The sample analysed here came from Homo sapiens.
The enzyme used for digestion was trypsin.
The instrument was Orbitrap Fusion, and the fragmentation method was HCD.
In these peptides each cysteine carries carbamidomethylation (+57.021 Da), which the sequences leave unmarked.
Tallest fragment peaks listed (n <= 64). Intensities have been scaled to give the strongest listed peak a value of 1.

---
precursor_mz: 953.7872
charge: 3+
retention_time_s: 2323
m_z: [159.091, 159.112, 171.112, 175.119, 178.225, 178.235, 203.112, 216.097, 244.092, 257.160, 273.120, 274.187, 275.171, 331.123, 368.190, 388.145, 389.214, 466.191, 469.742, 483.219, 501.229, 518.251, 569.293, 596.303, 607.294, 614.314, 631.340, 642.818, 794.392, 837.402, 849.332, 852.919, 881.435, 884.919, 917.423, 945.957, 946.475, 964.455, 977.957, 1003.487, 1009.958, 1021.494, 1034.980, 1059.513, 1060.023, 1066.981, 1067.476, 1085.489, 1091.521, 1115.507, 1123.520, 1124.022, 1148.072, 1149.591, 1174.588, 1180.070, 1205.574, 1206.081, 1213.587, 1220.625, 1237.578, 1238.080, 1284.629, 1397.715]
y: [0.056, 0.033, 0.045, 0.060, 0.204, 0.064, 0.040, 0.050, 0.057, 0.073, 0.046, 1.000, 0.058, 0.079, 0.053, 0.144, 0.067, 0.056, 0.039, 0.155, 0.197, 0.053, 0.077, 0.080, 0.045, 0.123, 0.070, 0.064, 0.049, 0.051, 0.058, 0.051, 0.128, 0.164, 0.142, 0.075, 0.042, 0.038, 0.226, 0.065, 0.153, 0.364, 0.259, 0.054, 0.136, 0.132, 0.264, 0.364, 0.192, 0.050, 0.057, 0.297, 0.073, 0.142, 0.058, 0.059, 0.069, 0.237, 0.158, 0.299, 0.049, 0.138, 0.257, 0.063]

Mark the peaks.
y_1 +R 175.119
y_2 +V 274.187
y_3 +D 389.214
y_4 +E 518.251
y_5 +L 631.340
y_7 +SY 881.435
y_9 +GM[+15.9949] 1085.489
y_10 +K 1213.587
y_10²⁺ 607.294
y_11 +A 1284.629
y_11²⁺ 642.818
y_12 +I 1397.715
y_16²⁺ 1009.958
y_17²⁺ +N 1066.981
y_18²⁺ +L 1123.520
y_19²⁺ +L 1180.070
y_20²⁺ +D 1237.578
b_2 +LG 171.112
b_5 +SQD 501.229
b_6 +L 614.314
y_2-NH3 257.160
y_9-CH4SO 1021.494
y_9-H2O 1067.476
y_10-CH4SO 1149.591
y_11-CH4SO 1220.625
y_16-CH4SO²⁺ 977.957
y_17-CH4SO²⁺ 1034.980
y_18-CH4SO²⁺ 1091.521
y_19-CH4SO²⁺ 1148.072
y_20-CH4SO²⁺ 1205.574
b_4-H2O 368.190
b_5-H2O 483.219
b_6-H2O 596.303
internal SQ 216.097
internal QD 244.092
internal GSQ 273.120
internal SQD 331.123
internal GSQD 388.145
imm W 159.091
y_20²⁺ iso1 1238.080

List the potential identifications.
LGSQDLLNWCM[+15.9949]QIAKGM[+15.9949]SYLEDVR
Match probability: 98%

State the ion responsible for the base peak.
That peak, m/z 274.187, is y_2: the last 2 residues (VR), charge 1+.